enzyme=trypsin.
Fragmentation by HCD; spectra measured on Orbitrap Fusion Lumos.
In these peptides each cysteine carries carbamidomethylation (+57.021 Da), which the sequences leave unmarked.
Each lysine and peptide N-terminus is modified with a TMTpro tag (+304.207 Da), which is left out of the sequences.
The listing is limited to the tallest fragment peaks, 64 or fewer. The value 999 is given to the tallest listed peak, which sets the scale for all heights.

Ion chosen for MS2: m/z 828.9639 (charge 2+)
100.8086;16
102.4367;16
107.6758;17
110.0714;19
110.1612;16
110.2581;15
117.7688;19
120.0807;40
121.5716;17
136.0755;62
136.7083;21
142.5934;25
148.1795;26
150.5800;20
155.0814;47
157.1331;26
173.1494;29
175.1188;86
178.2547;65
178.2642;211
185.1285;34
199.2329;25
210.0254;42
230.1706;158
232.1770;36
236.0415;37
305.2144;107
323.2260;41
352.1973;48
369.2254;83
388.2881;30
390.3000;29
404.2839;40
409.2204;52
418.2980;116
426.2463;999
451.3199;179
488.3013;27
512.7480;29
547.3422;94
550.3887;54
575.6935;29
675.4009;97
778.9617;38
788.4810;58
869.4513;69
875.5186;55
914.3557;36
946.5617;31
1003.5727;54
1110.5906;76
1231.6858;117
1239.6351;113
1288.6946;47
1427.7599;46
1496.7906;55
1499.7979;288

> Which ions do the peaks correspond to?
175.12: y1
369.23: y3
426.25: y4
869.45: y9
1110.59: y11
1239.64: y12
418.30: b1
547.34: b2
675.40: b3
788.48: b4
875.52: b5
946.56: b6
1003.57: b7
1231.69: b9
1288.69: b10
352.20: y3-NH3
409.22: y4-NH3
390.30: a1
155.08: int GP
305.21: tag ion

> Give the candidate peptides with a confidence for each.
  LEQLSAGLDGPPR | 0.99

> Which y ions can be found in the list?
y1, y3, y4, y9, y11 and y12.

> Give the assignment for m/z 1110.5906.
mz=1110.5906; ion=y11; description=the last 11 residues (QLSAGLDGPPR), charge 1+

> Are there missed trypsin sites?
No.